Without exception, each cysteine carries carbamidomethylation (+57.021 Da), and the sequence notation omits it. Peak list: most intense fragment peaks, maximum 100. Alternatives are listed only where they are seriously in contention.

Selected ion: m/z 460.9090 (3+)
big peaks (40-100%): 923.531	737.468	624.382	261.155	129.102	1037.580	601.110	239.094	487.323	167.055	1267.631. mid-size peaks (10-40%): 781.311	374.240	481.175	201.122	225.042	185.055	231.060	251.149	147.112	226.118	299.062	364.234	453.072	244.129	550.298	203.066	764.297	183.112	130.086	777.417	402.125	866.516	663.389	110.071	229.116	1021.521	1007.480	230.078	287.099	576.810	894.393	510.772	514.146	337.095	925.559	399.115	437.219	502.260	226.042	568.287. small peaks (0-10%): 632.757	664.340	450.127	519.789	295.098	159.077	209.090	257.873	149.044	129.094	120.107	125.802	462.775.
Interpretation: IDDNGELHLLNK
How sure: 0.99
Not ruled out: none found
PTMs: none
Protein: Uncharacterized protein SAV1921 (SAV1921, Q99SW6)
Organism: Staphylococcus aureus
Observed mass: 1379.705 Da
Ions assigned:
- 110.07: immonium H
- 129.10: y1-H2O
- 130.09: y1-NH3
- 147.11: y1
- 201.12: a2
- 203.07: int DD-CO
- 229.12: b2
- 230.08: int DN
- 231.06: int DD
- 244.13: y2-NH3
- 251.15: int LH
- 261.16: y2
- 287.10: int DNG
- 364.23: int LHL
- 374.24: y3
- 402.13: int DDNG
- 487.32: y4
- 510.77: y9-NH3²⁺
- 568.29: y10-NH3²⁺
- 576.81: y10²⁺
- 624.38: y5
- 737.47: y6
- 866.52: y7
- 894.39: b8
- 923.53: y8
- 1007.48: b9
- 1037.58: y9
- 1267.63: y11

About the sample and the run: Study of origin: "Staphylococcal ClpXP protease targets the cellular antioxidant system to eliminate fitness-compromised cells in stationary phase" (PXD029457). Species: Staphylococcus aureus. Digestion of the proteins employed trypsin. Data acquired on Orbitrap Fusion Lumos.